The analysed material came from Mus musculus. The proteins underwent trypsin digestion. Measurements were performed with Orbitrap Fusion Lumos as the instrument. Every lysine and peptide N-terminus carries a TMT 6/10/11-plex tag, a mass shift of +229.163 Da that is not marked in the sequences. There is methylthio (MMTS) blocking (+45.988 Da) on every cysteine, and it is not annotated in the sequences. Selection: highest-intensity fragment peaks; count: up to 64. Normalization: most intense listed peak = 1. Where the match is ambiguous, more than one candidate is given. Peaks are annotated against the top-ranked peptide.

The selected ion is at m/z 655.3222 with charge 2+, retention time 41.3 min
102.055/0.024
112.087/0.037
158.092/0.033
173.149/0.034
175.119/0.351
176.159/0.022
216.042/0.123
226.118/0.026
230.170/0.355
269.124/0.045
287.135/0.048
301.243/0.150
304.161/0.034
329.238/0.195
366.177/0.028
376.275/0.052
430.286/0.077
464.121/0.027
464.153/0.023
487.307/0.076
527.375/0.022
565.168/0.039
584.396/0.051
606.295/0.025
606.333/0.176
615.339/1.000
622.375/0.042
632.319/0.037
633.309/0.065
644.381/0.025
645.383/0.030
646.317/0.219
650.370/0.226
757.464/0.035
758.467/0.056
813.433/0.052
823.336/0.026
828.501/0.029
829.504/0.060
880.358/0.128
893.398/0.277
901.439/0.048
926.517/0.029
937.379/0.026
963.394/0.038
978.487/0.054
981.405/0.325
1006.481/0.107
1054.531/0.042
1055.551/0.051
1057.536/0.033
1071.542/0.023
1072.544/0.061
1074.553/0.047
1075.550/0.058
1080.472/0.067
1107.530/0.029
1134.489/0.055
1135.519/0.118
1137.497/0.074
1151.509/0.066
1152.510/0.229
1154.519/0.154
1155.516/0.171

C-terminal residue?
It is arginine (R).

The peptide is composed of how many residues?
Length: 8 residues.

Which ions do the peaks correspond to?
175.119 -> y1 +R, 304.161 -> y2 +E, 823.336 -> y5 +YY[+79.9663]I, 880.358 -> y6 +G, 981.405 -> y7 +T, 329.238 -> b1 +V, 430.286 -> b2 +T, 487.307 -> b3 +G, 650.370 -> b4 +Y, 893.398 -> b5 +Y[+79.9663], 1006.481 -> b6 +I, 1135.519 -> b7 +E, 158.092 -> y1-NH3, 287.135 -> y2-NH3, 963.394 -> y7-H2O, 301.243 -> a1, 622.375 -> a4, 978.487 -> a6, 1107.530 -> a7, 606.333 -> prec-H3PO4++, 646.317 -> prec-H2O++, 464.121 -> internal GYY[+79.9663], 565.168 -> internal TGYY[+79.9663], 102.055 -> imm. E, 112.087 -> imm. R-NH3, 216.042 -> imm. Y(ph), 230.170 -> intact tag

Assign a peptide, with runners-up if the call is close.
VTGYY[+79.9663]IER
P(correct): 98%

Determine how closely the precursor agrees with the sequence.
The m/z should be 655.3232 in theory, so the error is -1.5 ppm.

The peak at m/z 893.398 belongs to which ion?
m/z 893.398 represents b5, namely the first 5 residues (VTGYY), charge 1+.